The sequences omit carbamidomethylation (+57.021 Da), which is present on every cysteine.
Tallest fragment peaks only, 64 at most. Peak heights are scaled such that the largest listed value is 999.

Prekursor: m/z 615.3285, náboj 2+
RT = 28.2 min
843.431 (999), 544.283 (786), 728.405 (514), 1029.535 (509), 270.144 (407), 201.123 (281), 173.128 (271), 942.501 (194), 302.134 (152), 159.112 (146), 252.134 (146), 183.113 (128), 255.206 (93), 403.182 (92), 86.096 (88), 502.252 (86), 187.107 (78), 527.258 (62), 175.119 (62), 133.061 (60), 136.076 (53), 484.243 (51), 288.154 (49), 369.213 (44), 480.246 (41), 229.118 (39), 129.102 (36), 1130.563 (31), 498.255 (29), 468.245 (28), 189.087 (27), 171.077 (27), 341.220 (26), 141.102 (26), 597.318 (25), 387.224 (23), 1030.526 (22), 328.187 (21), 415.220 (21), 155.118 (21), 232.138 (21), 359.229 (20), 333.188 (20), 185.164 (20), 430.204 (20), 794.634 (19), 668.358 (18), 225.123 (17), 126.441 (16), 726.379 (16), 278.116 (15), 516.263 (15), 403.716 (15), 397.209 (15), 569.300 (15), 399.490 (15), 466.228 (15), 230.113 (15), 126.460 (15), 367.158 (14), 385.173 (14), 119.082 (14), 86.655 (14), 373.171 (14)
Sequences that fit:
1) VTSVDIAPNTGR, very high, 99%
Chemical formula: C51H88N16O19
Monoisotopic mass: 1228.6412 Da
Error: +1.0 ppm
Intensity explained: 86%
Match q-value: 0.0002
Protein: Actin-related protein 2/3 complex subunit (SMACR_04839, A0A8S8ZTJ1)
Location: 57-68
Protein's organism: Sordaria macrospora
Measured neutral mass: 1228.642 Da
Order taken from the database: V1-T2, I6-A7, P8-N9
Peaks accounted for: 843.431 y8, 544.283 y5, 728.405 y7, 1029.535 y10, 270.144 b3-H2O, 201.123 b2, 173.128 a2, 942.501 y9, 302.134 internal-SVD, 159.112 internal-SV-CO, 183.113 b2-H2O, 403.182 internal-TSVD, 86.096 imm L/I, 502.252 b5, 187.107 internal-SV, 527.258 y5-NH3, 175.119 y1, 484.243 b5-H2O, 288.154 b3, 369.213 b4-H2O, 229.118 internal-DI, 189.087 internal-TS, 171.077 internal-TS-H2O, 597.318 b6-H2O, 387.224 b4, 328.187 internal-VDI, 415.220 internal-SVDI, 232.138 y2, 359.229 a4, 333.188 y3, 430.204 y4-NH3, 668.358 b7-H2O, 397.209 internal-DIAP

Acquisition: Origin (species): Sordaria macrospora. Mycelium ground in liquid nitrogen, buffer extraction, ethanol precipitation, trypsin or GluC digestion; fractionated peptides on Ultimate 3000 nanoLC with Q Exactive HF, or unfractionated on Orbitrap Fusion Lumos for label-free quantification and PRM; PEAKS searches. Recorded for this sample: strain: R19027 (wild type); genotype: wild type; genome: PRJNA391581; material: mycelium; time: 7 days; medium: BMM liquid medium; method: trypsin digestion, pH 8. The enzyme used for digestion was trypsin.